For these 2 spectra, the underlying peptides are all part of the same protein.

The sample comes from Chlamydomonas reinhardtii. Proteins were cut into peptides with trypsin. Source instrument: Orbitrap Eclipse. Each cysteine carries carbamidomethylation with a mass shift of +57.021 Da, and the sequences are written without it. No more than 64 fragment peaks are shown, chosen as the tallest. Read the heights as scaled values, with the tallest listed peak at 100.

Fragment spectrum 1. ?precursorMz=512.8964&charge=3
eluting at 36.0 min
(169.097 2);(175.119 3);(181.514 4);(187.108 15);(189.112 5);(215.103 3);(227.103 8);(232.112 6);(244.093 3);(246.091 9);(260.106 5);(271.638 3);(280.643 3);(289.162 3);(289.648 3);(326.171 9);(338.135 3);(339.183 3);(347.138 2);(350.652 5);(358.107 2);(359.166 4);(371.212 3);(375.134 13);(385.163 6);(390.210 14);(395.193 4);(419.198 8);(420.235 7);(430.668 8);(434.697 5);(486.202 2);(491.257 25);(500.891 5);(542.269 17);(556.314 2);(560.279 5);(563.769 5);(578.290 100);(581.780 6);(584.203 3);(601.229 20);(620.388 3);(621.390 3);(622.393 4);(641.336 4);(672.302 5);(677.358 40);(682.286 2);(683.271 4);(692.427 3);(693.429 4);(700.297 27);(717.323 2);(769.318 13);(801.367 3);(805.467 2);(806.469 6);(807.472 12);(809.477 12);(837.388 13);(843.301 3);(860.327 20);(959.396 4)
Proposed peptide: MNEPEVCVSTTNR
Assignment confidence: 99%
Peak labels: {"y1": 175.12, "y2": 289.16, "y3": 390.21, "y4": 491.26, "y5": 578.29, "y5 2+": 289.65, "y6": 677.36, "y6 2+": 339.18, "y7": 837.39, "y7 2+": 419.20, "y10 2+": 581.78, "b2": 246.09, "b3": 375.13, "b5": 601.23, "b6": 700.30, "b7": 860.33, "b8": 959.40, "y5-H2O": 560.28, "y5-H2O 2+": 280.64, "b3-NH3": 358.11, "b5-NH3": 584.20, "b6-H2O": 682.29, "b6-NH3": 683.27, "b7-NH3": 843.30, "a3": 347.14, "a6": 672.30, "internal VS-H2O": 169.10, "internal VS": 187.11, "internal EP": 227.10, "internal VC-CO": 232.11, "internal NE": 244.09, "internal VC": 260.11, "internal PEV": 326.17, "internal PEVC": 486.20}

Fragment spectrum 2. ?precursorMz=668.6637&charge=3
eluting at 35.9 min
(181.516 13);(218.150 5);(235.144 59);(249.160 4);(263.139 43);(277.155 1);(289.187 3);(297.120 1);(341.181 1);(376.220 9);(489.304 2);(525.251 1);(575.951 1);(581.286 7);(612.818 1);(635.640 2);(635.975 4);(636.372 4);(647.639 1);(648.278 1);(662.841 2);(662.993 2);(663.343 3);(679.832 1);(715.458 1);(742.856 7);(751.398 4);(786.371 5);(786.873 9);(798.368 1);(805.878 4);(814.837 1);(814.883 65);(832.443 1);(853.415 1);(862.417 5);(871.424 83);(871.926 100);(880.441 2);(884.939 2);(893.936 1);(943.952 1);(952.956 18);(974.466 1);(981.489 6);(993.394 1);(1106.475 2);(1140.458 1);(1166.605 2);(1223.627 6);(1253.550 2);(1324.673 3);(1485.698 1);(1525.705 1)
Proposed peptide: VYIGSCTGGKTEDFISAAK
Assignment confidence: 99%
Peak labels: {"y2": 218.15, "y3": 289.19, "y5": 489.30, "y6": 636.37, "y7": 751.40, "y8": 880.44, "y9": 981.49, "y11": 1166.61, "y12": 1223.63, "y13": 1324.67, "y13 2+": 662.84, "y14 2+": 742.86, "y15 2+": 786.37, "y17 2+": 871.42, "y17 3+": 581.29, "y18 2+": 952.96, "y18 3+": 635.64, "b2": 263.14, "b3": 376.22, "b15 2+": 814.88, "y18-H2O 2+": 943.95, "b15-H2O 2+": 805.88, "a2": 235.14, "p-NH3 3+": 662.99, "internal YI-CO": 249.16, "internal YI": 277.16, "y18 3+ 13C": 635.98, "y13 2+ 13C": 663.34, "y15 2+ 13C": 786.87, "y17 2+ 13C": 871.93}

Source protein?
Aconitase/3-isopropylmalate dehydratase large subunit alpha/beta/alpha domain-containing protein (CHLRE_01g004500v5, A8JG03).

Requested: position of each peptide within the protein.
VYIGSCTGGKTEDFISAAK (350-368), MNEPEVCVSTTNR (438-450).

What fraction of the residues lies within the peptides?
7% coverage, from 32 of 487 residues.